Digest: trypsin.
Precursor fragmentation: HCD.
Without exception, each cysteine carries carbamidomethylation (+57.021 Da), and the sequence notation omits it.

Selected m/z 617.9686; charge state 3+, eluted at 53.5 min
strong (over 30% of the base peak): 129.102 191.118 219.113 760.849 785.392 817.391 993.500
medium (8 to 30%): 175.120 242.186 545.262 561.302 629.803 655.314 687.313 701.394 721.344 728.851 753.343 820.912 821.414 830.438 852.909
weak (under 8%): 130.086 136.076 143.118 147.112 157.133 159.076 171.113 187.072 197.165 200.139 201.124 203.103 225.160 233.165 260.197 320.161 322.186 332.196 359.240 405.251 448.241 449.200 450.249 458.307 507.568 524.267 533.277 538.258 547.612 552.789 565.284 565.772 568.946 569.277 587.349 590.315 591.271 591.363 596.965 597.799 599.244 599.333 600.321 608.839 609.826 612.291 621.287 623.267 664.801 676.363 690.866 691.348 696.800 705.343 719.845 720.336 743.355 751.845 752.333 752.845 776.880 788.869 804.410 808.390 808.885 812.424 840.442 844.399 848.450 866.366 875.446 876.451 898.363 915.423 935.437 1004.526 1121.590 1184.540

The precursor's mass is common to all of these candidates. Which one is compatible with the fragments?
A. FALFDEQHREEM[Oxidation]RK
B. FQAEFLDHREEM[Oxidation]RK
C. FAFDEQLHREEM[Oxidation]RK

The answer is A.

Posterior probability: 0.99
Interpreted peaks:
129.102: y1-H2O
130.086: y1-NH3
147.112: y1
191.118: a2
219.113: b2
332.196: b3
450.249: y3
507.568: y11+++
533.277: y8-CH4SO++
545.262: y12+++
565.284: y8++
568.946: y13+++
597.799: y9-CH4SO++
612.291: precursor-NH3+++
621.287: y9-NH3++
629.803: y9++
655.314: y10-CH4SO++
687.313: y10++
728.851: y11-CH4SO++
751.845: y11-H2O++
752.333: y11-NH3++
760.849: y11++
785.392: y12-CH4SO++
808.390: y12-H2O++
808.885: y12-NH3++
817.391: y12++
820.912: y13-CH4SO++
821.414: y13-CH4SO++ 13C
852.909: y13++